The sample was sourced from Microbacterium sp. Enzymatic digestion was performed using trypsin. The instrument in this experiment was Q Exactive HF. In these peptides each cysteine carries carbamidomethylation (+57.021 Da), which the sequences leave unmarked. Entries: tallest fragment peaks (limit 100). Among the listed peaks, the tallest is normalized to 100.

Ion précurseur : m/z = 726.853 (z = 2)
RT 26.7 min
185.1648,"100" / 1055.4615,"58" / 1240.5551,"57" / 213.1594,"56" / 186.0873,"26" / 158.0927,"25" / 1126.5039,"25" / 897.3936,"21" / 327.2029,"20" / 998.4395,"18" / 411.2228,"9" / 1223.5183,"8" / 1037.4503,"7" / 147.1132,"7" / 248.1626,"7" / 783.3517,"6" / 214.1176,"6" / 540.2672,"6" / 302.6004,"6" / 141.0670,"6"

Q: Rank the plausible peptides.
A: LVNAGTNNEEYTK
Confidence: 0.99
Alternative assignments: nothing close

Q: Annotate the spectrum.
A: y1 (147.1132) | internal-NA-CO (158.0927) | a2 (185.1648) | internal-NA (186.0873) | b2 (213.1594) | internal-VN (214.1176) | y2 (248.1626) | b3 (327.2029) | y3 (411.2228) | y4 (540.2672) | y6 (783.3517) | y7 (897.3936) | y8 (998.4395) | y9-H2O (1037.4503) | y9 (1055.4615) | y10 (1126.5039) | y11-NH3 (1223.5183) | y11 (1240.5551)